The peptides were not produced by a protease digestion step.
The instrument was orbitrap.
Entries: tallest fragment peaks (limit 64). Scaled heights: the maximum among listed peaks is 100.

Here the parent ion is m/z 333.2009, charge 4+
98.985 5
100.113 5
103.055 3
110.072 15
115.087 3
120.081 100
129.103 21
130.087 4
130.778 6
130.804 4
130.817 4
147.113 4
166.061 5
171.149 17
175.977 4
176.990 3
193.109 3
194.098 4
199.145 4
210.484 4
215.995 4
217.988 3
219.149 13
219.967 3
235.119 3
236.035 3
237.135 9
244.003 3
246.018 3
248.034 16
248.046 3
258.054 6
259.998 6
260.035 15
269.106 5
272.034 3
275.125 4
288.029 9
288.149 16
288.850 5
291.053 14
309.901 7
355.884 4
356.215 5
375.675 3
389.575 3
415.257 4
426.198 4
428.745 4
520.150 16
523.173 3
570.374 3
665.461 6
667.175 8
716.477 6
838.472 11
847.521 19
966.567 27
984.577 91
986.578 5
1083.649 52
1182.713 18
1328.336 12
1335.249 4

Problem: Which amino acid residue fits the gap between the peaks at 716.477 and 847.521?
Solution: Measured gap 131.044 versus residue mass 131.040: a match to methionine (M).

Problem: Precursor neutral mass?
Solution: It is 1328.774 Da, since (m/z − 1.00728) × 4 gives that value.

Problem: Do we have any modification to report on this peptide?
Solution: No reportable modification.

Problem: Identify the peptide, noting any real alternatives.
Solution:
1) FVVHMKQKGKK, probability 99%

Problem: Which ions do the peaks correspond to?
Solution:
120.081,F immonium
984.577,y8
1083.649,y9
129.103,y1-H2O
847.521,y7
1182.713,y10
171.149,int. VV-CO
110.072,H immonium
219.149,a2
237.135,int. VH
716.477,y6
269.106,int. HM
147.113,y1
199.145,int. VV
130.087,y1-NH3

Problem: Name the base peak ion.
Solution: Identity of m/z 120.081: F immonium - the immonium ion of phenylalanine.

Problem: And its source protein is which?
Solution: Protein S100-A10 (S100A10, P60903), residues 87 to 97.

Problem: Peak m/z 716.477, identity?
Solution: That peak, m/z 716.477, is y6: the last 6 residues (KQKGKK), charge 1+.